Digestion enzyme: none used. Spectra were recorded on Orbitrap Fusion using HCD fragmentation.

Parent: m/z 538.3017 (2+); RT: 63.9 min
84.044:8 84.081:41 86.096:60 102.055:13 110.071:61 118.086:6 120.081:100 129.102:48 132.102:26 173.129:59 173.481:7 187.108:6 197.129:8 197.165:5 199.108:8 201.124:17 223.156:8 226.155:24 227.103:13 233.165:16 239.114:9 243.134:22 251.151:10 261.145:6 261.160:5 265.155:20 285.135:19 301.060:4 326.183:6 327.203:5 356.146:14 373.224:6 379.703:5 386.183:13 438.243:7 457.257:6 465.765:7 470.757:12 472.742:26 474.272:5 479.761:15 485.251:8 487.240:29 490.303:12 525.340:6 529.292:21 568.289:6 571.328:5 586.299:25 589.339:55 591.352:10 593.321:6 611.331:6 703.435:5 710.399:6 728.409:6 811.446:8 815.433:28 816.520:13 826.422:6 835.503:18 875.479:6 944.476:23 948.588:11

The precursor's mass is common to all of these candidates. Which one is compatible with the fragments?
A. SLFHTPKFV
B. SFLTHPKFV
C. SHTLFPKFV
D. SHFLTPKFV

SLFHTPKFV (A). For the b and y ions, the match counts are 12 for A, 7 for B, 6 for C and 8 for D.

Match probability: 0.99
Annotated peaks: 120.08 imm(F), 110.07 imm(H), 86.10 imm(L/I), 173.13 a(2), 84.08 imm(K-NH3), 586.30 b(5), 226.16 PK internal, 529.29 precursor-H2O²⁺, 265.16 y(2), 285.14 FH internal, 201.12 b(2), 233.17 LF-CO internal, 479.76 b(8)²⁺, 386.18 FHT internal, 490.30 y(4), 470.76 b(8)-H2O²⁺, 591.35 y(5), 239.11 HT internal, 485.25 b(4), 811.45 b(7), 199.11 TP internal, 438.24 y(7)²⁺, 875.48 y(7), 728.41 y(6), 710.40 y(6)-H2O, 118.09 y(1), 457.26 a(4), 373.22 PKF internal, 568.29 b(5)-H2O, 327.20 TPK internal, 261.16 LF internal, 474.27 TPKF internal
Probable second peptide in the scan: KM(ox)LSLPEEL/2 at m/z 538.29, with 132.10 y(1), 261.15 y(2), 487.24 y(4), 589.34 b(5), 815.43 b(7), 944.48 b(8)